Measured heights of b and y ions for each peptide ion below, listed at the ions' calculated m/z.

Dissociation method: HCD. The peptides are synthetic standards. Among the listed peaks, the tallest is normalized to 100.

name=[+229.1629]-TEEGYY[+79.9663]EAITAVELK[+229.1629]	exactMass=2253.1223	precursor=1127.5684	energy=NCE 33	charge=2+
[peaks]
331.218 | 26 = b1
376.276 | 100 = y1
460.260 | 50 = b2
489.360 | 75 = y2
589.303 | 65 = b3
618.402 | 62 = y3
646.325 | 22 = b4
717.471 | 33 = y4
788.508 | 30 = y5
809.388 | 27 = b5
889.556 | 55 = y6
1002.640 | 19 = y7
1052.417 | 14 = b6
1073.677 | 20 = y8
1181.460 | 25 = b7
1202.719 | 8 = y9
1252.497 | 25 = b8
1365.581 | 29 = b9
1445.749 | 10 = y10
1466.629 | 4 = b10
1537.666 | 6 = b11
1636.734 | 14 = b12
1665.834 | 18 = y12
1765.777 | 11 = b13
1794.876 | 4 = y13
1878.861 | 5 = b14
END

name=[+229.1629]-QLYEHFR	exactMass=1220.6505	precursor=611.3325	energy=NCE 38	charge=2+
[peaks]
175.119 | 93 = y1
322.187 | 16 = y2
358.229 | 63 = b1
450.742 | 55 = b5²⁺
459.246 | 59 = y3
471.313 | 36 = b2
524.277 | 11 = b6²⁺
588.289 | 9 = y4
634.376 | 40 = b3
751.352 | 16 = y5
763.419 | 100 = b4
864.436 | 28 = y6
900.478 | 25 = b5
1047.546 | 14 = b6
END

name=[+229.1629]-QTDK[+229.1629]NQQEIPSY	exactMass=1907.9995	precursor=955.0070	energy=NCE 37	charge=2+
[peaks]
182.081 | 2 = y1
269.113 | 8 = y2
358.229 | 9 = b1
366.166 | 13 = y3
459.276 | 3 = b2
479.250 | 1 = y4
574.303 | 24 = b3
587.335 | 22 = b6²⁺
651.364 | 53 = b7²⁺
715.886 | 100 = b8²⁺
772.428 | 11 = b9²⁺
931.561 | 3 = b4
1045.604 | 7 = b5
1173.663 | 6 = b6
1301.721 | 6 = b7
1430.764 | 11 = b8
1543.848 | 2 = b9
END

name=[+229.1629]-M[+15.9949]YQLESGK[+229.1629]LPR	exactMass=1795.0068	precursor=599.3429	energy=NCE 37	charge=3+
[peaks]
175.119 | 22 = y1
272.172 | 22 = y2
377.206 | 11 = b1
400.271 | 11 = y5²⁺
443.787 | 100 = y6²⁺
564.851 | 11 = y8²⁺
628.880 | 22 = y9²⁺
668.328 | 11 = b3
706.386 | 11 = b8²⁺
710.411 | 56 = y10²⁺
886.567 | 11 = y6
1015.610 | 11 = y7
1128.694 | 11 = y8
1419.816 | 22 = y10
END

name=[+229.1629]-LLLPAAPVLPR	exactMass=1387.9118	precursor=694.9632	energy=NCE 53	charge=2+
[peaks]
175.119 | 28 = y1
272.172 | 27 = y2
343.254 | 100 = b1
385.256 | 4 = y3
456.338 | 43 = b2
569.422 | 32 = b3
581.377 | 4 = y5
652.414 | 1 = y6
666.475 | 2 = b4
723.451 | 1 = y7
737.512 | 9 = b5
808.549 | 4 = b6
820.504 | 4 = y8
END

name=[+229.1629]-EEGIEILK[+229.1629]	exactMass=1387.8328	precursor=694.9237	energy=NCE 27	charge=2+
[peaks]
359.213 | 70 = b1
376.276 | 100 = y1
488.255 | 77 = b2
489.360 | 58 = y2
545.277 | 26 = b3
602.444 | 49 = y3
658.361 | 53 = b4
731.486 | 61 = y4
787.404 | 64 = b5
844.570 | 9 = y5
900.488 | 37 = b6
1013.572 | 33 = b7
1030.635 | 36 = y7
END

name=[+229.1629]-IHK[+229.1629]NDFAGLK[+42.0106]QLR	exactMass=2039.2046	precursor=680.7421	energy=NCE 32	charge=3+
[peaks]
175.119 | 17 = y1
288.203 | 3 = y2
343.254 | 19 = b1
416.262 | 3 = y3
419.289 | 11 = b3²⁺
476.311 | 6 = b4²⁺
480.313 | 5 = b2
533.824 | 100 = b5²⁺
607.358 | 11 = b6²⁺
642.877 | 14 = b7²⁺
671.388 | 13 = b8²⁺
727.930 | 10 = b9²⁺
756.473 | 10 = y6
780.957 | 12 = y11²⁺
812.982 | 13 = b10²⁺
827.510 | 9 = y7
849.486 | 42 = y12²⁺
877.012 | 10 = b11²⁺
933.554 | 9 = b12²⁺
974.578 | 34 = y8
1089.605 | 3 = y9
1203.648 | 9 = y10
END

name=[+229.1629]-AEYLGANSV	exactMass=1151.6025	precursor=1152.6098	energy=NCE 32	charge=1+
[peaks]
301.207 | 22 = b1
319.161 | 1 = y3
430.250 | 82 = b2
447.220 | 1 = y5
560.304 | 1 = y6
593.313 | 100 = b3
706.397 | 70 = b4
763.419 | 59 = b5
834.456 | 36 = b6
948.499 | 29 = b7
1035.531 | 11 = b8
END

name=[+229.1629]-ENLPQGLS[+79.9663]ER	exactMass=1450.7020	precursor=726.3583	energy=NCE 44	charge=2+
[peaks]
175.119 | 53 = y1
304.162 | 11 = y2
359.213 | 48 = b1
473.256 | 100 = b2
586.340 | 53 = b3
683.393 | 2 = b4
811.451 | 7 = b5
868.473 | 6 = b6
END